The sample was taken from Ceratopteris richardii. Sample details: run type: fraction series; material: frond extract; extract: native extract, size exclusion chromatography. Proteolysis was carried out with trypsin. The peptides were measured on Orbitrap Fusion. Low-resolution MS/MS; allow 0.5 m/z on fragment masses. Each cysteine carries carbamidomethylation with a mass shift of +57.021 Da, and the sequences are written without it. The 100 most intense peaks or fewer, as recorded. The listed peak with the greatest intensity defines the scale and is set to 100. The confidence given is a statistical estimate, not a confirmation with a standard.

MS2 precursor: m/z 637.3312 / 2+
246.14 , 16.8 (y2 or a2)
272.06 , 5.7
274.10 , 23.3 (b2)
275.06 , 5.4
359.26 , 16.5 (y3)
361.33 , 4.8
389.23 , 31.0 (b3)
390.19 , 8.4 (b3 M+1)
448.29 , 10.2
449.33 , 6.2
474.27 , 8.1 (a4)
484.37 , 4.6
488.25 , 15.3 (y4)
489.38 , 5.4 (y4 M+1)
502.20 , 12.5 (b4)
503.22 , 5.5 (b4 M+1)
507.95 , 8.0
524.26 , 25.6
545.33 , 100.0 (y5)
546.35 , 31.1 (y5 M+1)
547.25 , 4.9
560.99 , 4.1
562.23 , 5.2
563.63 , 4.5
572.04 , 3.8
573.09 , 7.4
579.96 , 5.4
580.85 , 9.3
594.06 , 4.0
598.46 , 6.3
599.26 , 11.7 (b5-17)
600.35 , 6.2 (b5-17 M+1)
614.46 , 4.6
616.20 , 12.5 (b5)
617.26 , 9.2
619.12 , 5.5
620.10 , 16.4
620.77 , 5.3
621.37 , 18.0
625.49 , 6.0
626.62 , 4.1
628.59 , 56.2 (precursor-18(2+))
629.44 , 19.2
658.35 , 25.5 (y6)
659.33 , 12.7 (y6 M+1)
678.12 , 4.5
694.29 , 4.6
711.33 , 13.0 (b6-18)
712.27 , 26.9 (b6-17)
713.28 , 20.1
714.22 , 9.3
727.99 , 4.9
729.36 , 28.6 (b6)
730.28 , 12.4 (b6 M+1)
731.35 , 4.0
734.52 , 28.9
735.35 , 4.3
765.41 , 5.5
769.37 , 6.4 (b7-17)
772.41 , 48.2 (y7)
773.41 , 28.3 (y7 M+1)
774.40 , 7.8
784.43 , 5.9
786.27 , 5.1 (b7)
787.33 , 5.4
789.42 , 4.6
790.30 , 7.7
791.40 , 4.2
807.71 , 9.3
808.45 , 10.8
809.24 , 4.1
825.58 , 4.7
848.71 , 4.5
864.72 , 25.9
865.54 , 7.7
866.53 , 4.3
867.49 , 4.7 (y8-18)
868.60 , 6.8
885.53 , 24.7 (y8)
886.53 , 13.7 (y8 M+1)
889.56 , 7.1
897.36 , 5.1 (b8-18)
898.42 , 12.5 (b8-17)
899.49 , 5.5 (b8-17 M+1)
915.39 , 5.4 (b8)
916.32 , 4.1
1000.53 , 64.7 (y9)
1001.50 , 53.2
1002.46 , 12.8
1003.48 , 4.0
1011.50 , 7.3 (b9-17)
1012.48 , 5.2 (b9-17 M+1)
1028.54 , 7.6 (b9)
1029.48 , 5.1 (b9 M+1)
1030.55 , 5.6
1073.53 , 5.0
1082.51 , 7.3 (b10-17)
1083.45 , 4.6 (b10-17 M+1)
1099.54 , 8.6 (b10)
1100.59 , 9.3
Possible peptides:
#1 SWDLNLGELAR [99%]
Mods: none
Molecular formula: C56H88N16O18
Theoretical neutral mass: 1272.6463 Da
Protein match: 6-phosphogluconate dehydrogenase, decarboxylating (KP509_22G077800, A0A8T2S9H1)
Residues: 359-369
Species: Ceratopteris richardii
Neutral mass: 1272.648 Da
Residues whose order the peaks leave open: S1-W2